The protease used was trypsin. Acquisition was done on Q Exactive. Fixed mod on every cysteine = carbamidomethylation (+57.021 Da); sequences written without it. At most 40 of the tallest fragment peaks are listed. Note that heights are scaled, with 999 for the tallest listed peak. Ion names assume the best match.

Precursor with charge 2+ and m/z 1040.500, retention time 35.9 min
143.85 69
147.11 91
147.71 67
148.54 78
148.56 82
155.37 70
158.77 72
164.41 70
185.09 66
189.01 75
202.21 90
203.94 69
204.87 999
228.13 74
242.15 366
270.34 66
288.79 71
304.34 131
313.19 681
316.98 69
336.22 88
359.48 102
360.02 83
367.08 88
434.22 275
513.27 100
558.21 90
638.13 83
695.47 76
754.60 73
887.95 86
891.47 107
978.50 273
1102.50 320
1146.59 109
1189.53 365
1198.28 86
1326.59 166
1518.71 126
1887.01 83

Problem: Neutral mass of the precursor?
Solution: Neutral mass = 2 × (m/z − 1.00728) = 2078.985 Da.

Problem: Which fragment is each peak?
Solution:
y1: 147.11
int. SP: 185.09
b2: 242.15
b3: 313.19
y4: 434.22
b8: 891.47
b9: 978.50
y10: 1102.50
b11: 1146.59
y11: 1189.53
y12: 1326.59
b14: 1518.71

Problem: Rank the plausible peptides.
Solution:
1) LQAIEAQHSPAENEQSAEK | 99%

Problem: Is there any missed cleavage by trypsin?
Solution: No, none.

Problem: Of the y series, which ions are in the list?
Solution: y1, y4, y10, y11 and y12.

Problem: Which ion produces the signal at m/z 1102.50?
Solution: That's y10 at m/z 1102.50, in other words the last 10 residues (PAENEQSAEK), charge 1+.

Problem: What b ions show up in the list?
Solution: b2, b3, b8, b9, b11 and b14.